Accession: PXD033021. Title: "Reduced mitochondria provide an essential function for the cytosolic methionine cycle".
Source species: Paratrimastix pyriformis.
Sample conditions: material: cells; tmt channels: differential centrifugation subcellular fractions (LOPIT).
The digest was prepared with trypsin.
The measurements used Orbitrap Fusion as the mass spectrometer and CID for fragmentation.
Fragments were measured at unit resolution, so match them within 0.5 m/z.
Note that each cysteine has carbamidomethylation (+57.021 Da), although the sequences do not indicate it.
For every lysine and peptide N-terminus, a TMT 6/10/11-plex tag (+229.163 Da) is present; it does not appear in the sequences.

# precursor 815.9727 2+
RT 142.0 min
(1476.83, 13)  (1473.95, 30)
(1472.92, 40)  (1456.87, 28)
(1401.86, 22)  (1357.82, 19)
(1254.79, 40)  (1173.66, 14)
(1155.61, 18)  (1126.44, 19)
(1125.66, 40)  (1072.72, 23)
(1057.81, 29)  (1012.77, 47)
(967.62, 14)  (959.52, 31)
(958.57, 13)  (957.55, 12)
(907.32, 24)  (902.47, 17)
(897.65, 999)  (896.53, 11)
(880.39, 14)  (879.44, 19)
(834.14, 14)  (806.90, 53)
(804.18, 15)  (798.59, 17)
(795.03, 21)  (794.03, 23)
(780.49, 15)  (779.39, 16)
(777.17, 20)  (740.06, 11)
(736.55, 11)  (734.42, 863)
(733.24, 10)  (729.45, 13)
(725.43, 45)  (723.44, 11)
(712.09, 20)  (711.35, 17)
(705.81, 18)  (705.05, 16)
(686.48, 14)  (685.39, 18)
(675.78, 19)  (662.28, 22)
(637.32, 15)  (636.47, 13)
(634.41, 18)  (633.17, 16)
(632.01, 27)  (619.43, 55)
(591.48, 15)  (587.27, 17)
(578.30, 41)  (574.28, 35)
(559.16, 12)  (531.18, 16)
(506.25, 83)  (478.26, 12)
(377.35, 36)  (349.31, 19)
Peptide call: FELDPAGLTLAVR, confident, 99%
Mods: only the fixed ones | Theoretical neutral mass: 1629.9293 Da | Intensity explained: 69% | Bonds covered: 7 of 12 | Source protein: Neutral alpha-glucosidase AB (PAPYR_5226, A0ABQ8UL30) | Residues: 941-953
Annotation: 897.65 = y9; 1012.77 = y10 +D; 1125.66 = y11 +L; 1254.79 = y12 +E; 377.35 = b1 +F; 506.25 = b2 +E; 619.43 = b3 +L; 734.42 = b4 +D; 959.52 = b7 +PAG; 1072.72 = b8 +L; 1456.87 = b12